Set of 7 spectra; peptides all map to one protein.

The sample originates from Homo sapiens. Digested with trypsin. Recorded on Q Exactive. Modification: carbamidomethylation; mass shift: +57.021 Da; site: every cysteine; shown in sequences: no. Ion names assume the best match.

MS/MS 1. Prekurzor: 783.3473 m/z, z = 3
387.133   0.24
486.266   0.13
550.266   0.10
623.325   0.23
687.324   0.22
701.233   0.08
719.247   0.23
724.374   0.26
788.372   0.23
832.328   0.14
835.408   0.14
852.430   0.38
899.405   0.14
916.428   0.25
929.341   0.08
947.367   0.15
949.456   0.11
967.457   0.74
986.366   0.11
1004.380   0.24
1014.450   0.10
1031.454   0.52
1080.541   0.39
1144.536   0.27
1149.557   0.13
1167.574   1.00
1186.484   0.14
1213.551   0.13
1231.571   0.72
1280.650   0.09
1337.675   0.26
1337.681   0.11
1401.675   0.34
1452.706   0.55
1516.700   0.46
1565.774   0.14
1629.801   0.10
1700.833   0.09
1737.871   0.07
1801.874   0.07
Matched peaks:
y4+: 550.266
y5+ +H: 687.324
y6+ +T: 788.372
y7+ +Q: 916.428
y8+ +D: 1031.454
y9+ +L: 1144.536
y10+ +S: 1231.571
y12+ +GL: 1401.675
y13+ +D: 1516.700
y14+ +I: 1629.801
y15+ +A: 1700.833
y16+ +T: 1801.874
b3+ +CPE: 387.133
b6+ +CTA: 719.247
b7+ +I: 832.328
b8+ +D: 947.367
b9+ +G: 1004.380
y4-CH4SO+: 486.266
y5-CH4SO+: 623.325
y6-CH4SO+: 724.374
y7-CH4SO+: 852.430
y7-NH3+: 899.405
y8-CH4SO+: 967.457
y9-CH4SO+: 1080.541
y10-CH4SO+: 1167.574
y10-H2O+: 1213.551
y11-CH4SO+: 1280.650
y12-CH4SO+: 1337.681
y13-CH4SO+: 1452.706
y16-CH4SO+: 1737.871
b6-H2O+: 701.233
b8-H2O+: 929.341
b9-H2O+: 986.366
b11-H2O+: 1186.484
Proposed peptide: CPECTAIDGLSLDQTHM(+15.99)VER 0.98

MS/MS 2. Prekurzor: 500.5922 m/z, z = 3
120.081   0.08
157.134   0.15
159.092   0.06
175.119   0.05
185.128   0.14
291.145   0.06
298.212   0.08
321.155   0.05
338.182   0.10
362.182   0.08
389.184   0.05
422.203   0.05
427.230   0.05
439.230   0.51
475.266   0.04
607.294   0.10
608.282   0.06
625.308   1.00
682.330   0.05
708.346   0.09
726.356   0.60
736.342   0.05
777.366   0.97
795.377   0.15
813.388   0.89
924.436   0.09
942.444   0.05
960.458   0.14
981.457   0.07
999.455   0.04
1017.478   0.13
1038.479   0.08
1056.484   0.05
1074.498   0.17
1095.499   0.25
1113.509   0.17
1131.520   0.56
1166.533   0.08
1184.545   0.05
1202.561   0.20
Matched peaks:
y1+ +R: 175.119
y2+ +Y: 338.182
y3+ +T: 439.230
y4+ +W: 625.308
y5+ +T: 726.356
y6+ +S: 813.388
y7+ +F: 960.458
y8+ +G: 1017.478
y9+ +G: 1074.498
y10+ +G: 1131.520
y11+ +A: 1202.561
b2+ +AL: 185.128
b3+ +L: 298.212
y2-NH3+: 321.155
y3-NH3+: 422.203
y4-H2O+: 607.294
y4-NH3+: 608.282
y5-H2O+: 708.346
y6-H2O+: 795.377
y7-H2O+: 942.444
y9-H2O+: 1056.484
y10-H2O+: 1113.509
y11-H2O+: 1184.545
a2+: 157.134
int. TWT: 389.184
imm F: 120.081
imm W: 159.092
Proposed peptide: ALLAGGGFSTWTYR 0.99

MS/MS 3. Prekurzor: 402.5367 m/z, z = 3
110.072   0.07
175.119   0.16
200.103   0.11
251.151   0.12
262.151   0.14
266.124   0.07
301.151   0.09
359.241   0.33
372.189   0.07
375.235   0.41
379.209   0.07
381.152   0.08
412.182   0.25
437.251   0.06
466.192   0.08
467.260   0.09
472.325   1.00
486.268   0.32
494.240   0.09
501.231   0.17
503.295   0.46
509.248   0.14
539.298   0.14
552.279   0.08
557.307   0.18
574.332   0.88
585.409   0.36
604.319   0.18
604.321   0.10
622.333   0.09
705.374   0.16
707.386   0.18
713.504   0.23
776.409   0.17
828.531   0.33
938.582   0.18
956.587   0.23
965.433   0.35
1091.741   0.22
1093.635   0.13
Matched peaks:
y1+ +R: 175.119
y2+ +S: 262.151
y3+ +L: 375.235
y4+ +Q: 503.295
y5+ +A: 574.332
y6+ +M: 705.374
y7+ +A: 776.409
b5+: 501.231
y4-NH3+: 486.268
y5-NH3+: 557.307
b4-H2O+: 412.182
int. TAQ: 301.151
int. TAQA: 372.189
Proposed peptide: ETAQAMAQLSR 0.99

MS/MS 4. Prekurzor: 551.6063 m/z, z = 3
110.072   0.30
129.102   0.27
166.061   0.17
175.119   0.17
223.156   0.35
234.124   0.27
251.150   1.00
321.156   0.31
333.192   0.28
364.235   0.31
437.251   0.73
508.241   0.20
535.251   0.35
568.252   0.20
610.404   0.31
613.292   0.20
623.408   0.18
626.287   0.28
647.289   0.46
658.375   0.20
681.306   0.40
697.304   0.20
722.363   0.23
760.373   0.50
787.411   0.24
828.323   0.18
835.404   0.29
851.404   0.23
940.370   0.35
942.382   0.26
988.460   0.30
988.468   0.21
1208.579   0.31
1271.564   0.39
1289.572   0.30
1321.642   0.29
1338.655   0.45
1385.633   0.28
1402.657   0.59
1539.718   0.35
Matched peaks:
y2+ +WK: 333.192
y5+ +M(+15.99)NK: 722.363
y6+ +E: 851.404
y7+ +H: 988.468
y9+ +WD: 1289.572
y10+ +L: 1402.657
y11+ +H: 1539.718
b2+ +LH: 251.150
b3+ +L: 364.235
y1-H2O+: 129.102
y6-CH4SO+: 787.411
y9-H2O+: 1271.564
y10-CH4SO+: 1338.655
y10-NH3+: 1385.633
a2+: 223.156
imm H: 110.072
Proposed peptide: LHLWDHEM(+15.99)NKWK 0.99

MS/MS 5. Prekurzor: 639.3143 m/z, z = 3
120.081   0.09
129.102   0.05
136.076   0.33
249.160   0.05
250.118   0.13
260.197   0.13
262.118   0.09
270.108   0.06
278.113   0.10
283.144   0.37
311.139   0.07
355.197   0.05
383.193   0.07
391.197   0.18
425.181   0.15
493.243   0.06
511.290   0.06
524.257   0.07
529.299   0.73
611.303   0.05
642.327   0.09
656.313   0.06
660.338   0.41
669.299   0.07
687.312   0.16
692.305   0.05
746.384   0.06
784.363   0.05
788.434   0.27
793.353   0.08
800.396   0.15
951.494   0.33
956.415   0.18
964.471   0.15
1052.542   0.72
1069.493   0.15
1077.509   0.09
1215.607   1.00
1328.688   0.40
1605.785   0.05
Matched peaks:
y2+ +IK: 260.197
y5+ +PGD: 529.299
y6+ +M: 660.338
y7+ +K: 788.434
y8+ +Y: 951.494
y9+ +T: 1052.542
y10+ +Y: 1215.607
y11+ +L: 1328.688
y12++ +Y: 746.384
y13+ +N: 1605.785
b2+ +YF: 311.139
b3+ +N: 425.181
y1-H2O+: 129.102
y5-H2O+: 511.290
y6-H2O+: 642.327
a2+: 283.144
int. NY-CO: 250.118
int. FN: 262.118
int. PGD: 270.108
int. NY: 278.113
int. PGDI: 383.193
int. NYL: 391.197
imm F: 120.081
imm Y: 136.076
Proposed peptide: YFNYLYTYKMPGDIK 0.99

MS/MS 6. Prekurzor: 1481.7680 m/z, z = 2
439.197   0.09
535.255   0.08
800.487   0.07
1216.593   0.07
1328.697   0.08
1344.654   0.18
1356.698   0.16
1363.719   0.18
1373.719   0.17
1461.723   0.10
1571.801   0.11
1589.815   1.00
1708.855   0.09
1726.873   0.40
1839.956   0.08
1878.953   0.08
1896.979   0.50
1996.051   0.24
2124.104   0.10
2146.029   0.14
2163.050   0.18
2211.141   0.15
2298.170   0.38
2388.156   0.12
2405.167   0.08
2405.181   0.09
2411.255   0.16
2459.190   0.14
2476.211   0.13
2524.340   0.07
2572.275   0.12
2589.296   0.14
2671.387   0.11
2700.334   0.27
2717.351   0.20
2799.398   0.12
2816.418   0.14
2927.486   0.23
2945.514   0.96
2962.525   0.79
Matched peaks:
y7+: 800.487
y11+: 1363.719
y13+ +PE: 1589.815
y14+ +H: 1726.873
y15+ +L: 1839.956
y16+ +G: 1896.979
y17+ +V: 1996.051
y18+ +Q: 2124.104
y19+ +S: 2211.141
y20+ +S: 2298.170
y21+ +L: 2411.255
y22+ +L: 2524.340
y23+ +F: 2671.387
b3+ +QYF: 439.197
b12+: 1373.719
b18+: 2163.050
b20+ +LE: 2405.181
b21+ +A: 2476.211
b22+ +L: 2589.296
b23+ +Q: 2717.351
b24+ +V: 2816.418
y13-H2O+: 1571.801
y14-H2O+: 1708.855
y16-H2O+: 1878.953
b4-NH3+: 535.255
b12-NH3+: 1356.698
b18-NH3+: 2146.029
b20-NH3+: 2388.156
b21-NH3+: 2459.190
b22-NH3+: 2572.275
b23-NH3+: 2700.334
b24-NH3+: 2799.398
parent+: 2962.525
Proposed peptide: QYFLLSSQVGLHPEYREDLEALQVK 0.99

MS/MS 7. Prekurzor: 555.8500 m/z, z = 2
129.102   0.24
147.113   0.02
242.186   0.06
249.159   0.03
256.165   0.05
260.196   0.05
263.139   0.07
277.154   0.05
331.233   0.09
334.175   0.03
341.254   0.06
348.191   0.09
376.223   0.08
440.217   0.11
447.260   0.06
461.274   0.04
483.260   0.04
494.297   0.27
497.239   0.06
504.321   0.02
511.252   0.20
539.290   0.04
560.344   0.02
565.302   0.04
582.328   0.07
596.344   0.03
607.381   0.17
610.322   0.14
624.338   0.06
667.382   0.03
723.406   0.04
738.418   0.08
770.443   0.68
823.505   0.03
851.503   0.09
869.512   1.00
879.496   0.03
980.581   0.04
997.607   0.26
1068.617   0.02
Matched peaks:
y1+ +K: 147.113
y2+ +L: 260.196
y3+ +A: 331.233
y4+ +Y: 494.297
y5+ +I: 607.381
y6+ +Y: 770.443
y7+ +V: 869.512
y8+ +K: 997.607
b2+ +IK: 242.186
b3+ +V: 341.254
b4+ +Y: 504.321
b7+ +IYA: 851.503
y1-H2O+: 129.102
y8-NH3+: 980.581
a7+: 823.505
int. YI-CO: 249.159
int. VY: 263.139
int. YI: 277.154
int. IYA: 348.191
int. VYI: 376.223
int. YIY: 440.217
int. IYAL: 461.274
int. YIYA: 511.252
int. VYIY: 539.290
Proposed peptide: IKVYIYALK 0.99

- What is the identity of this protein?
  Exostosin-2 (EXT2, Q93063).

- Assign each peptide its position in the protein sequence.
  IKVYIYALK (104-112), ETAQAMAQLSR (169-179), ALLAGGGFSTWTYR (210-223), QYFLLSSQVGLHPEYREDLEALQVK (251-275), LHLWDHEMNKWK (570-581), YFNYLYTYKMPGDIK (603-617), CPECTAIDGLSLDQTHMVER (654-673).

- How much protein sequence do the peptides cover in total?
  Covered: 106 of 718 residues = 15%.